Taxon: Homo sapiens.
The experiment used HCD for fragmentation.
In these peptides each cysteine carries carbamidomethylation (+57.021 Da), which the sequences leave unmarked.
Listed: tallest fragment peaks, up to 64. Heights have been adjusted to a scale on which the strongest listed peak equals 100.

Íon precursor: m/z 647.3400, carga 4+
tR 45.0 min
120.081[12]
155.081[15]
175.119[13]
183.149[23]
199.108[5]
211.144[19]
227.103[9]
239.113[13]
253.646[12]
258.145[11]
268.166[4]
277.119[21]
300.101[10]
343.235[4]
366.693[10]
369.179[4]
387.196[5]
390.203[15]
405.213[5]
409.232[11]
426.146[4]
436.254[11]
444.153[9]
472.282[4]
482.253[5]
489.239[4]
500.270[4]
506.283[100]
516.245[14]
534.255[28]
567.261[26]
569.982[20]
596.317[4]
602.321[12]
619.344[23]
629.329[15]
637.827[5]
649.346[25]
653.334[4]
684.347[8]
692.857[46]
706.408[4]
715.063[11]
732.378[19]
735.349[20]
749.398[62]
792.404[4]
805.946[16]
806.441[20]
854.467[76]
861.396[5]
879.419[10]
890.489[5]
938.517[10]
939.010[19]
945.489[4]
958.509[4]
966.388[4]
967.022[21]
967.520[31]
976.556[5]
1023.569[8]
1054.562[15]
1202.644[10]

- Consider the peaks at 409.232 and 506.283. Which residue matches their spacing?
  A difference of 97.051 is observed; it matches proline (P), residue mass 97.053.

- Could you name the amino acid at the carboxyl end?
  Arginine [R].

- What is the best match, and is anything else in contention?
  #1 [+42.0106]-SPGCPLGPAPLLSPRPSQPEPPHR (prob. 0.99)

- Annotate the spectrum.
  m/z 175.119: y1
m/z 409.232: y3
m/z 506.283: y4
m/z 253.646: y4(2+)
m/z 732.378: y6
m/z 366.693: y6(2+)
m/z 649.346: y11(2+)
m/z 692.857: y12(2+)
m/z 749.398: y13(2+)
m/z 805.946: y14(2+)
m/z 854.467: y15(2+)
m/z 569.982: y15(3+)
m/z 938.517: y17(2+)
m/z 967.022: y18(2+)
m/z 1023.569: y19(2+)
m/z 715.063: y20(3+)
m/z 227.103: b2
m/z 444.153: b4
m/z 684.347: y12-NH3(2+)
m/z 958.509: y18-NH3(2+)
m/z 426.146: b4-H2O
m/z 861.396: b9-H2O
m/z 199.108: a2
m/z 155.081: internal PG
m/z 183.149: internal PL-CO
m/z 211.144: internal PL
m/z 268.166: internal PLG
m/z 436.254: internal PLGPA
m/z 806.441: y14(2+)+i
m/z 939.010: y17(2+)+i
m/z 967.520: y18(2+)+i

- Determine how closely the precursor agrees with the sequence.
  The expected m/z is 647.3366, making the error +5.3 ppm.

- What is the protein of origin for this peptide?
  Vacuolar protein sorting-associated protein 37D (VPS37D, Q86XT2), residues 228 to 251.